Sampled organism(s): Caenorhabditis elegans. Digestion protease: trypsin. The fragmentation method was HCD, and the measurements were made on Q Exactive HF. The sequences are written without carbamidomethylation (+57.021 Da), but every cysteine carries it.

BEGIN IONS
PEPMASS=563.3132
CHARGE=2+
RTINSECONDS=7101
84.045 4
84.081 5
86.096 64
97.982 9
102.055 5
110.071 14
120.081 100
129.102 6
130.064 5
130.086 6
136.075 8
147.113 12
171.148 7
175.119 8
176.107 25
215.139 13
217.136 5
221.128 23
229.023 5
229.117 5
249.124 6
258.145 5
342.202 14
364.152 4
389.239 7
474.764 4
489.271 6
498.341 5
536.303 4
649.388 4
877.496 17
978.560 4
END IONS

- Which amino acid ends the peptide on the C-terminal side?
  K, lysine.

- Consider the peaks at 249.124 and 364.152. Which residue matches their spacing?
  The interval measures 115.028 and matches aspartate (D), residue mass 115.027.

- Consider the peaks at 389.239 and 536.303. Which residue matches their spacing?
  Delta = 147.064; match: phenylalanine (F) (residue mass 147.068).

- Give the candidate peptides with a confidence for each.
  FTDILFIEK
Confidence: near certain
Next best: n/a

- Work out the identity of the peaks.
  imm(E-H2O) at 84.045 | imm(K-NH3) at 84.081 | imm(L/I) at 86.096 | imm(E) at 102.055 | imm(F) at 120.081 | y1-H2O at 129.102 | y1-NH3 at 130.086 | y1 at 147.113 | a2 at 221.128 | internal DI at 229.117 | b2 at 249.124 | y2-H2O at 258.145 | internal DIL at 342.202 | b3 at 364.152 | y3 at 389.239 | internal DILF at 489.271 | y4 at 536.303 | y5 at 649.388 | y7 at 877.496 | y8 at 978.560

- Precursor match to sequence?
  m/z calculated: 563.3132. Resulting error: +0.1 ppm.

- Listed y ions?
  y1, y3, y4, y5, y7 and y8.

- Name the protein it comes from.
  Tr-type G domain-containing protein (eftu-2, Q23463), residues 170 to 178 (shared; other genes: 1).